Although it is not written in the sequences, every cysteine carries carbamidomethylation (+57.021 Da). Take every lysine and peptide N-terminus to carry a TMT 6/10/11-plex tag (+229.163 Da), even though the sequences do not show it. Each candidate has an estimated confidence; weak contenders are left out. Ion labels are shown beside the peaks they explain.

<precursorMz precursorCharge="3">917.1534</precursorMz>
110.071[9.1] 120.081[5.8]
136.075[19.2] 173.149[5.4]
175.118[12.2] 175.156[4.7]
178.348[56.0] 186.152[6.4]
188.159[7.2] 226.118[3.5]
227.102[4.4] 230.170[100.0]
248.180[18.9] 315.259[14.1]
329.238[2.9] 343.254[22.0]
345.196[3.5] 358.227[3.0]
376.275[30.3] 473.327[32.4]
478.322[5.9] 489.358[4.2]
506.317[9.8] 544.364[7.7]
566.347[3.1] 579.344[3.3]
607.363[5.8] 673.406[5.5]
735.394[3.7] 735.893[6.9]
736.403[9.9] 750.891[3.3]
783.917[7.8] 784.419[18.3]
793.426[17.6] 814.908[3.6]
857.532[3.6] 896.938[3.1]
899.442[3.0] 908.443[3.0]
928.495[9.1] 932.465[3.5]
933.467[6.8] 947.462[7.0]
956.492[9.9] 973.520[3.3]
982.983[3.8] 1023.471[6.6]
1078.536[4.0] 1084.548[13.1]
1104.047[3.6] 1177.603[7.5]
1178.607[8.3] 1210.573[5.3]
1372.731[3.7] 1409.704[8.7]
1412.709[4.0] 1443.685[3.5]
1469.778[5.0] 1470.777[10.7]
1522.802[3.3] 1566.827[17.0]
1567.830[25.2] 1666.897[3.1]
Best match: unassigned
Neutral mass: 2748.438 Da

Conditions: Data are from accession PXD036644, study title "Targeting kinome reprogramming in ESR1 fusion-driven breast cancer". Species in the dataset: Homo sapiens and Mus musculus. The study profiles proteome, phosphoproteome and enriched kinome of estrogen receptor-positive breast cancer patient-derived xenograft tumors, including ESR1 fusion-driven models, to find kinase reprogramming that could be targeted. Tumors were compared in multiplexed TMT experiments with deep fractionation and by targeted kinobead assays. Experimental condition: material: patient-derived xenograft tumor; clinical group: ER-positive breast cancer; fraction: 05. The digest was prepared with trypsin. Mass spectrometer LTQ Orbitrap, fragmentation HCD.